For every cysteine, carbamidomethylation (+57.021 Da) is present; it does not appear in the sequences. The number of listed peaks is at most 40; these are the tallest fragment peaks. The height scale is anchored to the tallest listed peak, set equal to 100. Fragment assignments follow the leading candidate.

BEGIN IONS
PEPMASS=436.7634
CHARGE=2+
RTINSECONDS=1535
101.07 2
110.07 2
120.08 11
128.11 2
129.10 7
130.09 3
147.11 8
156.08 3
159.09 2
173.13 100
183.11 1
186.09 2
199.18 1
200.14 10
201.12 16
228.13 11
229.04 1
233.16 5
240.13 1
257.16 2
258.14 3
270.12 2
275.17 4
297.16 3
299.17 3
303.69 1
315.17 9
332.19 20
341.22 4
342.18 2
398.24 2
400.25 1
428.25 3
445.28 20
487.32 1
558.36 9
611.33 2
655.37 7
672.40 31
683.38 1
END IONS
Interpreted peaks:
mz,ion
101.07,imm. Q
129.10,y1-H2O
130.09,y1-NH3
147.11,y1
173.13,a2
183.11,b2-H2O
186.09,internal GQ
200.14,internal LN-CO
201.12,b2
228.13,internal LN
257.16,y2-H2O
258.14,y2-NH3
275.17,y2
297.16,b3-H2O
299.17,internal LGQ
315.17,b3
332.19,y3
341.22,internal LNI
398.24,internal NILG
400.25,a4
428.25,b4
445.28,y4
558.36,y5
655.37,y6-NH3
672.40,y6
Interpretation: SLNILGQK
Posterior probability: 99%
Molecular formula: C38H69N11O12 | Calculated monoisotopic mass: 871.5127 Da | Explained intensity: 88% | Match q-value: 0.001 | Protein's organism: Homo sapiens | Cleavage: one end was not made by the enzyme

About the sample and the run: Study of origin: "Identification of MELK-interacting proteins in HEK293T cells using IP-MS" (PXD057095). The sample originates from Homo sapiens. The sample: strain: HEK293T; material: cell lysate; extract: anti-FLAG immunoprecipitate, 3×FLAG peptide eluate; time: 48 h after transfection. Digestion protease: trypsin. Which instrument and fragmentation? Q Exactive HF and HCD.